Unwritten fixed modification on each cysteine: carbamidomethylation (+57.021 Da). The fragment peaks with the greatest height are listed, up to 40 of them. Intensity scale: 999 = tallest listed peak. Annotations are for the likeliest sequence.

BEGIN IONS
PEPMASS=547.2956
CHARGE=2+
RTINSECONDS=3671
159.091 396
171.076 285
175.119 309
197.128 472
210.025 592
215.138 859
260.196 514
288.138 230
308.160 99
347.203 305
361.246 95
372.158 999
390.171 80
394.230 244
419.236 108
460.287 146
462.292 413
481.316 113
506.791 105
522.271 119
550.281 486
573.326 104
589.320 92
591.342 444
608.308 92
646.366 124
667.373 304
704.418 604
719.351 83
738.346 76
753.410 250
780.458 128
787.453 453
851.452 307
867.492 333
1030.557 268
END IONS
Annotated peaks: 260.196 (y2) | 361.246 (y3) | 462.292 (y4) | 591.342 (y5) | 704.418 (y6) | 851.452 (y7) | 390.171 (b3) | 573.326 (y5-H2O) | 787.453 (y7-CH4SO) | 372.158 (b3-H2O) | 215.138 (a2)
Best hit: EIM[Oxidation]LETTLK
Reliability: 99%
Lower-ranked matches: none in contention
Elemental formula: C47H84N10O17S
Monoisotopic mass: 1092.5737 Da
Share of listed intensity explained: 46%
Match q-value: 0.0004
Order not shown by the fragments: E1-I2, L8-K9

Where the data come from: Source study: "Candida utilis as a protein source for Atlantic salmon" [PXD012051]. This one is from Salmo salar. Conditions of this sample: material: blood plasma. For digestion, trypsin was used. The mass spectrometer was Q Exactive.